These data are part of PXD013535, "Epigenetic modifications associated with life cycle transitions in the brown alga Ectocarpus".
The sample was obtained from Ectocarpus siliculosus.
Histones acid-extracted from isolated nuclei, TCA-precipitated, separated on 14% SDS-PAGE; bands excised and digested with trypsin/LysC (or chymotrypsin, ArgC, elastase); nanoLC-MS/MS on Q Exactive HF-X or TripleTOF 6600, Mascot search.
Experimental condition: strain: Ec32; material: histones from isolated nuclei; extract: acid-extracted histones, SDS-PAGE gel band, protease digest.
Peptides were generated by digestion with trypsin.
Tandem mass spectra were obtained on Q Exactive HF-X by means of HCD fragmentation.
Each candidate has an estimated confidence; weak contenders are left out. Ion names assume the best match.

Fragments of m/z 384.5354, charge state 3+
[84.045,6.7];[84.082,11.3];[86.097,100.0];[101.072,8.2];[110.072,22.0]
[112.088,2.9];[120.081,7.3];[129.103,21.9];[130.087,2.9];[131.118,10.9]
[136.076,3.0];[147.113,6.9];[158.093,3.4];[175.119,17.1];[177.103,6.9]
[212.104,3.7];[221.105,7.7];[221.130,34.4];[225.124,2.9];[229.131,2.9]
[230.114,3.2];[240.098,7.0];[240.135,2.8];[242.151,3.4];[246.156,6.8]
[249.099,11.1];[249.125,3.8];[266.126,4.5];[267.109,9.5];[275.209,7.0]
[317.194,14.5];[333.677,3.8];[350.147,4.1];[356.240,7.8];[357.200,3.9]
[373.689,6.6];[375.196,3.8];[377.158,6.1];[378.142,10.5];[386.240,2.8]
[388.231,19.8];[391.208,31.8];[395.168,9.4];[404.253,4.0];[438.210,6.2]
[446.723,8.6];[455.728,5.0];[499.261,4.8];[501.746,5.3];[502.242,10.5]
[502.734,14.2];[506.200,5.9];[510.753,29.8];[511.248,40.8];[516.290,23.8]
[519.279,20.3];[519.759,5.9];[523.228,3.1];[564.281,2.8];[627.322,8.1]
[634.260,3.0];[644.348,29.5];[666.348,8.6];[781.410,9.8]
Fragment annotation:
- 84.05: immonium E-H2O
- 86.10: immonium L/I
- 101.07: immonium Q
- 110.07: immonium H
- 112.09: immonium R-NH3
- 158.09: y1-NH3
- 175.12: y1
- 225.12: b2-NH3
- 229.13: y2-NH3
- 242.15: b2
- 246.16: y2
- 249.10: internal EH-H2O
- 266.13: internal HQ
- 267.11: internal EH
- 317.19: y3
- 377.16: internal QEH-H2O
- 388.23: y4
- 391.21: y7++
- 395.17: internal QEH
- 446.72: y8-H2O++
- 455.73: y8++
- 499.26: y5-NH3
- 510.75: y9-H2O++
- 511.25: y9-NH3++
- 516.29: y5
- 519.76: y9++
- 523.23: internal QEHQ
- 627.32: y6-NH3
- 644.35: y6
- 781.41: y7
Best candidate: IQEHQQAAAR - very strong
Theoretical neutral mass: 1150.5843 Da
Error: +0.0 ppm
Backbone bonds with an ion: 9 of 9
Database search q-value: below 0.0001
Taxon: Ectocarpus siliculosus
Neutral mass: 1150.584 Da
Order not shown by the fragments: none